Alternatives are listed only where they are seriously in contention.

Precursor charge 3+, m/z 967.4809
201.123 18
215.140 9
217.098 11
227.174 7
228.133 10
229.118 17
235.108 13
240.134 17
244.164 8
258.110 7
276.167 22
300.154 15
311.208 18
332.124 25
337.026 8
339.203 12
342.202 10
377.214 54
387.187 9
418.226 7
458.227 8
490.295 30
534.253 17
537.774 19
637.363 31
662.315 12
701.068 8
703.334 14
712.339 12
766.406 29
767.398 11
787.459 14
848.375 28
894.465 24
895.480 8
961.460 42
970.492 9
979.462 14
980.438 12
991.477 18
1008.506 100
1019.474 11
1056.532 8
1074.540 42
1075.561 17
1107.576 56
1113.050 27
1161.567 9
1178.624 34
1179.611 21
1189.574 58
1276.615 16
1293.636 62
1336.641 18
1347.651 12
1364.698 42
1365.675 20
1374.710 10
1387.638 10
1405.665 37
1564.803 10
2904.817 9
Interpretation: VPSSYGAGELLDFSLADAVNQEFLTTR, very high, 98%
Theoretical neutral mass: 2899.4240 Da | Mass error: -1.1 ppm | Intensity explained: 73% | Bond coverage: 18 of 26 | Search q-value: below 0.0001 | Observed mass: 2899.421 Da | Order taken from the database: V1-Y5, G6-A7, G8-E9, S14-L15, T26-R27
Ion assignments:
mz,ion
201.123,internal SL
215.140,internal LT
217.098,internal FS-H2O
227.174,internal LL
229.118,internal LD
235.108,internal FS
258.110,internal QE
276.167,y(2)
300.154,internal GEL
342.202,internal LLD
377.214,y(3)
387.187,internal SLAD
490.295,y(4)
534.253,b(5)
637.363,y(5)
662.315,b(7)
766.406,y(6)
848.375,b(9)
894.465,y(7)
961.460,b(10)
970.492,y(17)++
991.477,y(8)-NH3
1008.506,y(8)
1056.532,b(11)-H2O
1074.540,b(11)
1107.576,y(9)
1161.567,y(10)-NH3
1178.624,y(10)
1189.574,b(12)
1276.615,y(11)-NH3
1293.636,y(11)
1336.641,b(13)
1347.651,y(12)-NH3
1364.698,y(12)
1405.665,b(14)-H2O
1564.803,y(14)

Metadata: The sample under study is from Bos taurus. Sample details: strain: German Holstein; material: kidney cortex and medulla; medium: total mixed ration, 15% crude protein. Protease: trypsin. Acquisition instrument: Q Exactive HF.